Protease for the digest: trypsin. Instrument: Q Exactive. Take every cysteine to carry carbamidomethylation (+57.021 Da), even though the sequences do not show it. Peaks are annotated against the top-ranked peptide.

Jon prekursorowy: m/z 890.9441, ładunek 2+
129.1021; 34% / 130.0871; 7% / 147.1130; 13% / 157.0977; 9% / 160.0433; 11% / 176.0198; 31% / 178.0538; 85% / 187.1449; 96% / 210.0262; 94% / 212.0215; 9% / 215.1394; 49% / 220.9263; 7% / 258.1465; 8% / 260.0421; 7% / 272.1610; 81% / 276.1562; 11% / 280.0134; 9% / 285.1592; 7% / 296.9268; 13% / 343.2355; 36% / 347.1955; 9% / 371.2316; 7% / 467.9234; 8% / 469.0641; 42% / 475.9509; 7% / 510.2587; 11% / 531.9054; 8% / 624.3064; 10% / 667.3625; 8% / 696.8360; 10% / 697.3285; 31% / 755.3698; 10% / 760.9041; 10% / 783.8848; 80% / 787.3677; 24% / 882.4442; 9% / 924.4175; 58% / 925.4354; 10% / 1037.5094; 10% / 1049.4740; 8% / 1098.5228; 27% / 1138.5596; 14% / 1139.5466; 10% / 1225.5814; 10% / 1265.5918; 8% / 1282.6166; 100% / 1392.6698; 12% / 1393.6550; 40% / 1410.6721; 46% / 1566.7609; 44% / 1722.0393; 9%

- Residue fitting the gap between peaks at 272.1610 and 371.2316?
  Here the gap is 99.0706, a match for valine (V) with its residue mass of 99.0684.

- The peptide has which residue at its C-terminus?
  Lysine, written K.

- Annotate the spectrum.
  - y1+ +K, 147.11
- y2+ +E, 276.16
- y3+ +A, 347.20
- y4+ +Y, 510.26
- y5+ +N, 624.31
- y6+ +Y, 787.37
- y7+ +H, 924.42
- y8+ +I, 1037.51
- y9+ +T, 1138.56
- y10+ +S, 1225.58
- y11+ +G, 1282.62
- y12+ +Q, 1410.67
- y13++ +V, 755.37
- y14+ +G, 1566.76
- y14++, 783.88
- b2+ +TI, 215.14
- b3+ +G, 272.16
- b4+ +V, 371.23
- y1-H2O+, 129.10
- y1-NH3+, 130.09
- y2-H2O+, 258.15
- y11-NH3+, 1265.59
- y12-H2O+, 1392.67
- y12-NH3+, 1393.66
- y12-H2O++, 696.84
- y12-NH3++, 697.33
- a2+, 187.14
- a4+, 343.24
- parent-NH3++, 882.44
- GV internal, 157.10
- GVQ internal, 285.16

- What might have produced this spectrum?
  TIGVQGSTIHYNYAEK (0.99)